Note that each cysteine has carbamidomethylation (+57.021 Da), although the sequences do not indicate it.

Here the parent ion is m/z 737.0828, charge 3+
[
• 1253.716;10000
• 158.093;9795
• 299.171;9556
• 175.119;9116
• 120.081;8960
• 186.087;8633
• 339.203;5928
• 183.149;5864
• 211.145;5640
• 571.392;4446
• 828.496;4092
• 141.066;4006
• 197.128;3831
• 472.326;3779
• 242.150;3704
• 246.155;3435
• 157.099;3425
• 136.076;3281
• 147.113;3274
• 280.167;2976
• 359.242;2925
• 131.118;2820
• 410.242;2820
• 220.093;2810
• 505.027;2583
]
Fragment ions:
* 175.119 = y(1)+ +R
* 246.155 = y(2)+ +A
* 359.242 = y(3)+ +L
* 472.326 = y(4)+ +I
* 571.392 = y(5)+ +V
* 828.496 = y(7)+ +QE
* 1253.716 = y(11)+
* 186.087 = b(2)+ +NA
* 299.171 = b(3)+ +I
* 158.093 = a(2)+
* 183.149 = int PL-CO
* 211.145 = int PL
* 242.150 = int LQ
* 339.203 = int PLQ
* 120.081 = F immonium
Rank 1: NAIFATPLQPSLQQEVILAR (confidence 0.90)
Modified residues: none; Elemental formula: C100H165N27O29; Intensity explained: 75%; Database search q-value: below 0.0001; From protein: Lipoprotein NlpI (nlpI, B4F2C4); Protein positions: 28-47; Taxon: Proteus mirabilis; Observed mass: 2208.227 Da

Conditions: The study's record names Candida albicans and Proteus mirabilis HI4320. Digestion enzyme: trypsin. Measurements were performed with Q Exactive HF as the instrument.